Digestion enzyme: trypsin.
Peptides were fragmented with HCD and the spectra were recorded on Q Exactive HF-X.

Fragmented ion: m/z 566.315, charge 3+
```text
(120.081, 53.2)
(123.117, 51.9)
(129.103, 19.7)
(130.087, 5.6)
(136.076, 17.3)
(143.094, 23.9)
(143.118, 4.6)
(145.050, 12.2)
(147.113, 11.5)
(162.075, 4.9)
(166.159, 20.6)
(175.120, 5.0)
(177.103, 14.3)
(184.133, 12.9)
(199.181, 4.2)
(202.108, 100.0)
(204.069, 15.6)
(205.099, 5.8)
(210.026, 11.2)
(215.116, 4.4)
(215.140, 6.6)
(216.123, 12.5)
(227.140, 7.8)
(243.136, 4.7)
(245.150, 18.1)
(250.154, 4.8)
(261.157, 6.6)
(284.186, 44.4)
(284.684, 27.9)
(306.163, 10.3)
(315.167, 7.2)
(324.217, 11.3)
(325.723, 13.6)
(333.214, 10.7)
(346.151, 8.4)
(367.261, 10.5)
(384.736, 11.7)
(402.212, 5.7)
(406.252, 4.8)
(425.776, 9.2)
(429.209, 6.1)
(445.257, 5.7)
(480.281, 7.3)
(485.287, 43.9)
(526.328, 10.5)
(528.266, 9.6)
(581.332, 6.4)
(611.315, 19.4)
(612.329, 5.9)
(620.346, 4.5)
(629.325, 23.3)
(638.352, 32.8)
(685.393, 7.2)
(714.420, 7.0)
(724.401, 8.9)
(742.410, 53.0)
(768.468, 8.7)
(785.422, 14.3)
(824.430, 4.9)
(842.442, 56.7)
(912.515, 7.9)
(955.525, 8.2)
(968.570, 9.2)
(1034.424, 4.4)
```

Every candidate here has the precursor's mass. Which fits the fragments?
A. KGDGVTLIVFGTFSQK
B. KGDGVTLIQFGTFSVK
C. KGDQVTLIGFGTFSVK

Answer: C

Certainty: 0.99
Assignments: 842.442 (y8), 120.081 (imm F), 742.410 (b7), 638.352 (y6), 629.325 (b6), 129.103 (y1-H2O), 611.315 (b6-H2O), 785.422 (y7), 147.113 (y1), 333.214 (y3), 306.163 (b6-H2O++), 724.401 (b7-H2O), 955.525 (y9), 912.515 (b9), 480.281 (y4), 315.167 (b6++), 714.420 (a7), 581.332 (y5), 429.209 (b4), 130.087 (y1-NH3), 824.430 (y8-H2O), 620.346 (y6-H2O)